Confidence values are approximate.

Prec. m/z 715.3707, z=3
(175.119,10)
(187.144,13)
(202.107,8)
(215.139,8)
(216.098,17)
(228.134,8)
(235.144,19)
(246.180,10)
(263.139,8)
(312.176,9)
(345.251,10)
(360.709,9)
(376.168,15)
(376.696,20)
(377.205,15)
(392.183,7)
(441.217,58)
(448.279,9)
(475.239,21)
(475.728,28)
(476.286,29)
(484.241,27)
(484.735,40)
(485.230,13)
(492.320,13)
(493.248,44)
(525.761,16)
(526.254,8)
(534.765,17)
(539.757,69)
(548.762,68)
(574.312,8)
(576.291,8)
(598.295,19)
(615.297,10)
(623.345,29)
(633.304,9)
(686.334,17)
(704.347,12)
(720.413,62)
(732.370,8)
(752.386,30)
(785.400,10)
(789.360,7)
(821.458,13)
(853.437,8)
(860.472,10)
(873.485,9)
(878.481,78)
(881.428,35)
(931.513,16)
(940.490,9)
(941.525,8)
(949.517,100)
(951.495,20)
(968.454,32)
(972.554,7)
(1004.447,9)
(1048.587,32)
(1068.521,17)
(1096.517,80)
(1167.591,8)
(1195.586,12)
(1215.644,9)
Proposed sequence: [Delta:H(2)C(2)]-RGHVFEESQVAGTPMFVVK, 75%
Ion assignments:
246.180  y2
345.251  y3
492.320  y4
720.413  y6
360.709  y6²⁺
821.458  y7
878.481  y8
949.517  y9
1048.587  y10
377.205  b3
623.345  b5
312.176  b5²⁺
752.386  b6
376.696  b6²⁺
881.428  b7
441.217  b7²⁺
968.454  b8
484.735  b8²⁺
1096.517  b9
548.762  b9²⁺
1195.586  b10
598.295  b10²⁺
860.472  y8-H2O
931.513  y9-H2O
475.728  b8-H2O²⁺
539.757  b9-H2O²⁺
853.437  a7
1068.521  a9
1167.591  a10
216.098  int(SQ)
228.134  int(QV)
376.168  int(PMF)
475.239  int(PMFV)

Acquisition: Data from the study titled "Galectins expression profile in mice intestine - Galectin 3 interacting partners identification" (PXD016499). The biological material was derived from Mus musculus. Jejunum enterocyte lysates (Triton X-100/NP40); lactose-agarose pull-down with on-bead trypsin/LysC digestion, or Gal3-His Ni-NTA pull-down, SDS-PAGE band, in-gel digestion, StageTip desalting; nanoLC-MS/MS on Q Exactive HF-X or Orbitrap Fusion. Sample conditions: strain: C57BL/6; material: jejunum enterocytes. Digestion of the proteins employed trypsin. Peptide fragmentation: HCD.